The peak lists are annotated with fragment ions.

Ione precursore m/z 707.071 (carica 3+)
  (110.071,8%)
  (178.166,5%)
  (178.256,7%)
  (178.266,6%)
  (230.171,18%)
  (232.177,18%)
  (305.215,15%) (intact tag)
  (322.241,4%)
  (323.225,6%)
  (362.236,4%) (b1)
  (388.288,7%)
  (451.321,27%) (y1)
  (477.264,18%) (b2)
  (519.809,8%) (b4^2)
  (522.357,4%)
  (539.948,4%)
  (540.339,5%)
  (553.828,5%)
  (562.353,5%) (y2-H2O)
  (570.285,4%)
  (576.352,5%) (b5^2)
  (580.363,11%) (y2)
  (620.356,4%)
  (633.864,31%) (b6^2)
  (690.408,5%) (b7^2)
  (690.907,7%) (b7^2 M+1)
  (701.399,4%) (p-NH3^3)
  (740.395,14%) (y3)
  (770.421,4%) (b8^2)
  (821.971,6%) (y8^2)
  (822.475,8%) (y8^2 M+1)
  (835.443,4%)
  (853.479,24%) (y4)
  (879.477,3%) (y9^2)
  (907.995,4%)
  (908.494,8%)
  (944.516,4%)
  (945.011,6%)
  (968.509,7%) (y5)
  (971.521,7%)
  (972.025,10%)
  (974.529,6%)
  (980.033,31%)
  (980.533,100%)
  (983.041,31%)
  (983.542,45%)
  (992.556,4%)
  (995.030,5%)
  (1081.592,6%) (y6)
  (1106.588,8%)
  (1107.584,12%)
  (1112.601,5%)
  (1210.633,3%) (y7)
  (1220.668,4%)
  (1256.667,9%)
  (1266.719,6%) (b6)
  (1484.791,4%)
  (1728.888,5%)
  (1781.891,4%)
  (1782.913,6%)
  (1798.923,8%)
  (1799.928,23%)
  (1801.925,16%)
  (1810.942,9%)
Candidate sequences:
1) [+304.2071]-GDK[+304.2071]ELDLC[+57.0215]EK[+304.2071] (confidence 0.99)
Molecular formula: C73[13C]21H158N16[15N]6O29S
Theoretical neutral mass: 2118.1812 Da
Share of listed intensity explained: 31%
Backbone bonds with an ion: 9 of 9
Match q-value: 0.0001
Protein match: Titin (Ttn, A2ASS6)
Residues: 30873-30882
Taxon: Mus musculus
Measured neutral mass: 2118.191 Da
Residues whose order the peaks leave open: none

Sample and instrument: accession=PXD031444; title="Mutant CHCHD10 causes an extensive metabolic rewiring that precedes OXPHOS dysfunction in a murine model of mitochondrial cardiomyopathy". Origin (species): Mus musculus. Sample details: material: heart. Cleaved with trypsin. Mass spectrometer Orbitrap Fusion Lumos, fragmentation HCD.